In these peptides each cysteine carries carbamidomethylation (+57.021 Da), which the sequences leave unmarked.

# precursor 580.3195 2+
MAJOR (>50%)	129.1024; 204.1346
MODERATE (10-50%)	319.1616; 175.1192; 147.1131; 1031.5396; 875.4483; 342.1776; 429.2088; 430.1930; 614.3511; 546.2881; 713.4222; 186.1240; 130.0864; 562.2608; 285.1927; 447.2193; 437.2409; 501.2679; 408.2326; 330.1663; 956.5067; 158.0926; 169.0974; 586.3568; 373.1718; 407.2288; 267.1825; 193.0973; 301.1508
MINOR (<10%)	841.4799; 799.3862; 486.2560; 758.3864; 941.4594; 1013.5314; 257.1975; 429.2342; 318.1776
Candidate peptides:
1) KGVSEIVQN[+0.9840]GK, 99%
Mods: deamidation on N9
Molecular formula: C49H86N14O18
Theoretical neutral mass: 1158.6245 Da
Bond coverage: 9 of 10
From protein: Fatty acid-binding protein, liver (FABP1, P07148)
Protein's organism: Homo sapiens
Order not fixed by the main ion series: S4-E5
Fragment ions: y1-H2O 129.1024 | y1-NH3 130.0864 | y1 147.1131 | b2-NH3 169.0974 | b2 186.1240 | y2 204.1346 | a3 257.1975 | b3-H2O 267.1825 | b3 285.1927 | y3-H2O 301.1508 | y3 319.1616 | SEI internal 330.1663 | GVSE internal 373.1718 | y4-H2O 429.2088 | VSEI internal 429.2342 | y4-NH3 430.1930 | y4 447.2193 | b5 501.2679 | y5 546.2881 | a6 586.3568 | b6 614.3511 | b7 713.4222 | b8 841.4799 | y8 875.4483 | b9 956.5067 | b10 1013.5314 | y10 1031.5396

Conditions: Taxonomy: Homo sapiens. Experimental condition: clinical group: histologically normal; time: adult; material: liver; extract: SDS-PAGE gel protein fractionation; method: gel fractionation, LTQ Orbitrap Elite; fraction: 21. Peptides were fragmented with HCD.